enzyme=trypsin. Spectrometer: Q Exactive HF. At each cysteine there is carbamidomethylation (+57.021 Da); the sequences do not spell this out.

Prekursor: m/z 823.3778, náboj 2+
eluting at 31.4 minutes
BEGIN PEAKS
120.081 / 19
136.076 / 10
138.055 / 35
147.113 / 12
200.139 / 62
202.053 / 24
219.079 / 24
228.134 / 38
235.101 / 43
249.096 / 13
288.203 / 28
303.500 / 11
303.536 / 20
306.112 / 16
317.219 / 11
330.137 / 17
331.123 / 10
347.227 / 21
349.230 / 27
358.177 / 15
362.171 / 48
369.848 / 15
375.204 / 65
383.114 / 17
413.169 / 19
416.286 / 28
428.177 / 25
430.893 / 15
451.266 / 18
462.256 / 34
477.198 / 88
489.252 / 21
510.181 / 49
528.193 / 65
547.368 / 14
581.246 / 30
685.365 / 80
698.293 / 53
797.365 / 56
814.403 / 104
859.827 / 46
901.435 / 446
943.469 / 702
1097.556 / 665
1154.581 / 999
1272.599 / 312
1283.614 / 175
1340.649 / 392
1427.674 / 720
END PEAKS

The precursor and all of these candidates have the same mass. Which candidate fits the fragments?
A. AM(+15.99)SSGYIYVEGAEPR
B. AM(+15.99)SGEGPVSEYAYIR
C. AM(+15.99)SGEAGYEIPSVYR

B fits best. The number of matched b and y ions is 4 for A, 12 for B and 6 for C.

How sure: high, 99%
Peak annotations: 288.203 [y2], 451.266 [y3], 685.365 [y5], 814.403 [y6], 901.435 [y7], 1097.556 [y9], 1154.581 [y10], 1283.614 [y11], 1340.649 [y12], 1427.674 [y13], 219.079 [b2], 306.112 [b3], 428.177 [b5-CH4SO], 331.123 [internal SGEG], 136.076 [imm Y]